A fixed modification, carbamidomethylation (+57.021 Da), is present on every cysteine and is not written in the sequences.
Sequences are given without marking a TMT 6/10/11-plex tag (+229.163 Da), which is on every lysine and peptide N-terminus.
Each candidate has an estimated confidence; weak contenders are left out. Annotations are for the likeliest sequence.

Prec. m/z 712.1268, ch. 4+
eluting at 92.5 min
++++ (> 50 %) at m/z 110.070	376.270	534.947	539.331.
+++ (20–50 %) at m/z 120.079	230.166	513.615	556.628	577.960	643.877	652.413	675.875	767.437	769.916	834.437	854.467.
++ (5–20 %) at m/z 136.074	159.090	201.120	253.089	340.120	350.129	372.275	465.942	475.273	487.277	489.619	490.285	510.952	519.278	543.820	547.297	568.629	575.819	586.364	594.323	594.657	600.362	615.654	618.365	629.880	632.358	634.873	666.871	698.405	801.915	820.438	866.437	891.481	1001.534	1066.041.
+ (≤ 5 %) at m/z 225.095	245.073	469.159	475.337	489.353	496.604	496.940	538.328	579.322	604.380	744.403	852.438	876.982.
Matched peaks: 376.270 (y1 +K), 539.331 (y2 +Y), 652.413 (y3 +I), 767.437 (y4 +D), 854.467 (y5 +S), 1001.534 (y6 +F), 490.285 (b2 +M[Oxidation]I), 519.278 (b6^2), 575.819 (b7^2 +L), 632.358 (b8^2 +I), 675.875 (b9^2 +S), 744.403 (b10^2 +H), 496.604 (b10^3), 801.915 (b11^2 +D), 534.947 (b11^3), 866.437 (b12^2 +E), 577.960 (b12^3), 615.654 (b13^3 +L), 666.871 (b9-H2O^2), 201.120 (IS internal), 225.095 (SH internal), 245.073 (DE internal), 253.089 (HD internal), 340.120 (SHD internal), 350.129 (FSD internal), 469.159 (SHDE internal), 110.070 (Imm-H), 120.079 (Imm-F), 136.074 (Imm-Y), 230.166 (tag ion), 496.940 (b10^3 M+1)
Sequence: M[Oxidation]IIYRDLISHDELFSDIYK
Match probability: 0.99
Formula: C125[13C]8H207N27[15N]2O37S | Theoretical neutral mass: 2844.5137 Da | Intensity explained: 64% | Cleavages seen: 14 of 18 | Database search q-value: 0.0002 | Residues the ladder does not order: M1-I2, I3-D6

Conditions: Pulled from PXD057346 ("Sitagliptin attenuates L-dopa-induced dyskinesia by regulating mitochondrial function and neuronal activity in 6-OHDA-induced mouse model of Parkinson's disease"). Source organism: Mus musculus. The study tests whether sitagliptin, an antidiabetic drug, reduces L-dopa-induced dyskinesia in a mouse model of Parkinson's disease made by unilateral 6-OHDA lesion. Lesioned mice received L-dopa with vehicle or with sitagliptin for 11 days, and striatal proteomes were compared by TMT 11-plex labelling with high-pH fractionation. Recorded for this sample: run type: fraction series; material: striatum; mixed conditions: vehicle + L-dopa and sitagliptin + L-dopa; fraction: fraction 09. Proteins were cut into peptides with trypsin. Peptides were fragmented with HCD and the spectra were recorded on Orbitrap Exploris 240.